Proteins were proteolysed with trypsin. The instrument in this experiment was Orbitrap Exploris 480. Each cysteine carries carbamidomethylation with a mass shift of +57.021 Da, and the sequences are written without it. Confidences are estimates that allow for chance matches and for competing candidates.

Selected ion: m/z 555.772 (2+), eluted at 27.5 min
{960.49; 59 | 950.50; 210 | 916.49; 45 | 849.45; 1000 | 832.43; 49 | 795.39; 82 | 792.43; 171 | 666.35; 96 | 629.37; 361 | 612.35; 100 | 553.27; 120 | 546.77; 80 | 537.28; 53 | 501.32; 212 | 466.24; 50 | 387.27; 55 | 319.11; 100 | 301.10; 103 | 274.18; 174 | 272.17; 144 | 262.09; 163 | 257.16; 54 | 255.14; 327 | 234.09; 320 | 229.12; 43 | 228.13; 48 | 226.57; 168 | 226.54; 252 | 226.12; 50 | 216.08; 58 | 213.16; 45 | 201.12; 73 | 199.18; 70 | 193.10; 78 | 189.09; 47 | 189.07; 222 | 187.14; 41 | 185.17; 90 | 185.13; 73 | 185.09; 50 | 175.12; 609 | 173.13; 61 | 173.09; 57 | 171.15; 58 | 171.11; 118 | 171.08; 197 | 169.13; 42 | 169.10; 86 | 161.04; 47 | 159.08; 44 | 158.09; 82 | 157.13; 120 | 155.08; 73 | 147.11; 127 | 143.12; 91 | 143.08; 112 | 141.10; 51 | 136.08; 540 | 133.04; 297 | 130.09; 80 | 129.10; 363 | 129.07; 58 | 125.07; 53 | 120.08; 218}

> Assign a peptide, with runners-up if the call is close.
* CTGYQNIVR, high

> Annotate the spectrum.
175.12 -> y1, 274.18 -> y2, 387.27 -> y3, 501.32 -> y4, 629.37 -> y5, 792.43 -> y6, 849.45 -> y7, 950.50 -> y8, 262.09 -> b2, 319.11 -> b3, 158.09 -> y1-NH3, 257.16 -> y2-NH3, 612.35 -> y5-NH3, 832.43 -> y7-NH3, 301.10 -> b3-H2O, 133.04 -> a1, 234.09 -> a2, 546.77 -> p-H2O++, 159.08 -> int(TG), 185.17 -> int(IV-CO), 213.16 -> int(IV), 228.13 -> int(NI), 136.08 -> imm Y

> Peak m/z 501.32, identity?
The peak at m/z 501.32 is the ion y4, which here means the last 4 residues (NIVR), charge 1+.